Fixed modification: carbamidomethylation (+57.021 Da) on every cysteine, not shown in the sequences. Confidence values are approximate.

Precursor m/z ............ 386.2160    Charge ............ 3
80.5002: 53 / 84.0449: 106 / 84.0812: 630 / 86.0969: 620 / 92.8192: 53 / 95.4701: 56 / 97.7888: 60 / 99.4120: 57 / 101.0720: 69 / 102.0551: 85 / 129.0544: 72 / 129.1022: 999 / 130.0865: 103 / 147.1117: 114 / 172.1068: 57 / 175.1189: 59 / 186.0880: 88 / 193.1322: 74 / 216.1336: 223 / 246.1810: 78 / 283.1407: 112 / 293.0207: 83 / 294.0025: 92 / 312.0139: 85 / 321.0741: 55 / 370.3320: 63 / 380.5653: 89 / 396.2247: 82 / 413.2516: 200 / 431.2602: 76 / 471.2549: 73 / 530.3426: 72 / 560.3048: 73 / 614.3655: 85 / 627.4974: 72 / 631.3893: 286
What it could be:
  SKPGQVENAVK - probable, 90%
PTMs: none; Explained intensity: 54%; Neutral mass: 1155.626 Da
Peak annotations: y1 +K = 147.1117, y2 +V = 246.1810, y4 +NA = 431.2602, y5 +E = 560.3048, y9++ = 471.2549, b2 +SK = 216.1336, y1-H2O = 129.1022, y1-NH3 = 130.0865, y4-H2O = 413.2516, E-H2O immonium = 84.0449, K-NH3 immonium = 84.0812, Q immonium = 101.0720, E immonium = 102.0551

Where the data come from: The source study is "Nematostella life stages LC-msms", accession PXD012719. Sampled organism(s): Nematostella vectensis. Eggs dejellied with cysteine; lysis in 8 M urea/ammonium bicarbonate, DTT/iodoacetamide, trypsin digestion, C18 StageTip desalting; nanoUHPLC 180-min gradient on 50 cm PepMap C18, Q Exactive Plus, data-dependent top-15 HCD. Cleaved with trypsin. Note that fragments of known charge are reported as if singly charged.